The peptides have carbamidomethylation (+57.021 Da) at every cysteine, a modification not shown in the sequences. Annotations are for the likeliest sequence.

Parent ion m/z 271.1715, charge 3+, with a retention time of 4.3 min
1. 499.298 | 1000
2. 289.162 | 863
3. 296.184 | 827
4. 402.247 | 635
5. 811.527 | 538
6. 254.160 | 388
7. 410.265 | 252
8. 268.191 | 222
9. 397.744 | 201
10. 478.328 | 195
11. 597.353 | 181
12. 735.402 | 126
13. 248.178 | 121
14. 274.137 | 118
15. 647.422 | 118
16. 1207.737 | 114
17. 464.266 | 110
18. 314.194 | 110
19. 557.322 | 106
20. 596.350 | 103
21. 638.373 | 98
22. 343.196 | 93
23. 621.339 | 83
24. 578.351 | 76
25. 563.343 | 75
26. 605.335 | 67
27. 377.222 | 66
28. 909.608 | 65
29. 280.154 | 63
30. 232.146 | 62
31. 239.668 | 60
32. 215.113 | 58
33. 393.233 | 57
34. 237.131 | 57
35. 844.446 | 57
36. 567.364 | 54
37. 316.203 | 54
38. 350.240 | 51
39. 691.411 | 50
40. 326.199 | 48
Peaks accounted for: {"215.113": "y2-NH3", "254.160": "internal RP", "289.162": "y3", "296.184": "b2-NH3", "393.233": "b3-NH3", "402.247": "y4", "410.265": "b3", "499.298": "y5", "563.343": "b5-NH3", "638.373": "y6-NH3"}
Candidate: RRPIGGR [95%]
Modified residues: none | Chemical formula: C33H62N16O8 | Precursor error: -1.2 ppm | Bond coverage: 3 of 6 | Protein's organism: Mus musculus | Neutral mass: 810.493 Da | Order taken from the database: G5-R7

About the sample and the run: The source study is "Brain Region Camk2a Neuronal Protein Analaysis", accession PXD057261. The biological material was derived from Mus musculus. Experimental condition: extract: BONCAT-labelled protein enrichment (DBCO beads). The enzyme used for digestion was trypsin. Instrument | timsTOF Pro.